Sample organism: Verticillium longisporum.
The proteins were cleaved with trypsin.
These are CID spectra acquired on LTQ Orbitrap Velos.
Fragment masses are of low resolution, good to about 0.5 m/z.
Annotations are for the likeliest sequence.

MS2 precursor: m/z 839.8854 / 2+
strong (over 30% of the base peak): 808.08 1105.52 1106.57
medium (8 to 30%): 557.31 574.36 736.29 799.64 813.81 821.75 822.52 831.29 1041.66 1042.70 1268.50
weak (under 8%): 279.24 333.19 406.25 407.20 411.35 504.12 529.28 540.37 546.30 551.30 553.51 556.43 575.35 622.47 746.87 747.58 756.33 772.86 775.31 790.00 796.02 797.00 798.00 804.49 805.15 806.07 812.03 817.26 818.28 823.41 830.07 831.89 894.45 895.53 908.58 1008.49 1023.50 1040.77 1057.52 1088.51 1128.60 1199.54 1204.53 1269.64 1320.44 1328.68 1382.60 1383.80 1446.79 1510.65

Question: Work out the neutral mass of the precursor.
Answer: 1677.756 Da, from (m/z − 1.00728) × 2.

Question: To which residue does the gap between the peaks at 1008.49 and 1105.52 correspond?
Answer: That is a gap of 97.03, so it matches proline (P) (residue mass 97.05).

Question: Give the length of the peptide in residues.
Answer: The peptide is 16 residues long.

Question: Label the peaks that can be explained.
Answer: y3 +ASR (333.19), y5 +AM[Oxidation] (551.30), y6 +A (622.47), y7 +N (736.29), y9 +SA (894.45), y10 +N (1008.49), y11 +P (1105.52), y12 +Y (1268.50), y13 +N (1382.60), y14 +Q (1510.65), y15^2+ +P (804.49), b5 (574.36), b10 (1057.52), b11 +A (1128.60), b12 +A (1199.54), y11-17 (1088.51), y14-18^2+ (746.87), b3-18 (279.24), b5-17 (557.31), b13-18 (1328.68), a5 (546.30), b5 isotope (575.35), y9 isotope (895.53), y11 isotope (1106.57), y12 isotope (1269.64)

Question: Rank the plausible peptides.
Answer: APQNYPNSANAAM[Oxidation]ASR (firm)

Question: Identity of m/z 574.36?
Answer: Ion: b5. m/z: 574.36. Corresponds to the first 5 residues (APQNY), charge 1+.